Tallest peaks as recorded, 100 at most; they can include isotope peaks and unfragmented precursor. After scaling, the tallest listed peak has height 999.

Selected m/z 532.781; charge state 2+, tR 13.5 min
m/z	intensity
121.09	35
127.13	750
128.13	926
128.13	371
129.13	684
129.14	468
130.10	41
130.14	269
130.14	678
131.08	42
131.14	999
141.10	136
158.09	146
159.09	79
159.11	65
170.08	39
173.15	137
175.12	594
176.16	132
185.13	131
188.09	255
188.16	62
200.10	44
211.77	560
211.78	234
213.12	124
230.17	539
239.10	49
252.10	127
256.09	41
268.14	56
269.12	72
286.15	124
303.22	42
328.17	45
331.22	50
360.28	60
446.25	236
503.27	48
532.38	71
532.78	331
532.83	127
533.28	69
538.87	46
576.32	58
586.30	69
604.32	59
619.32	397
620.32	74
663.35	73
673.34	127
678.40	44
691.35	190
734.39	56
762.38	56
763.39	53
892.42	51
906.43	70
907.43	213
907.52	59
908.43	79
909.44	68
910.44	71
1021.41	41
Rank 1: (+229.16)-TDGTSAQR
Posterior probability: 99%
Also possible: none found
Molecular formula: C39[13C]4H74N13[15N]O17
Matched intensity: 71%
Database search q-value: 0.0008
Protein's organism: Mus musculus
Fragment matches: 131.14 = reporter ion, 128.13 = reporter ion, 127.13 = reporter ion, 129.13 = reporter ion, 130.14 = reporter ion, 175.12 = y1, 230.17 = whole tag, 129.14 = reporter ion, 619.32 = y6, 128.13 = reporter ion, 532.78 = precursor 2+, 130.14 = reporter ion, 446.25 = b2, 691.35 = b5, 158.09 = y1-NH3, 673.34 = b5-H2O, 286.15 = y2-NH3, 620.32 = y6 isotope, 663.35 = a5, 533.28 = precursor 2+ isotope, 586.30 = b4-H2O, 604.32 = b4, 576.32 = a4, 762.38 = b6, 734.39 = a6, 763.39 = b6 isotope, 331.22 = b1, 503.27 = b3, 303.22 = a1

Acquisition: Taxon: Mus musculus. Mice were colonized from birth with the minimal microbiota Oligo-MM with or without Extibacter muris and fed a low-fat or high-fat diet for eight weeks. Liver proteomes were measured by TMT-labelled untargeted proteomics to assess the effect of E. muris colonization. Conditions of this sample: material: liver. The digestion used trypsin. Data were collected on Q Exactive HF.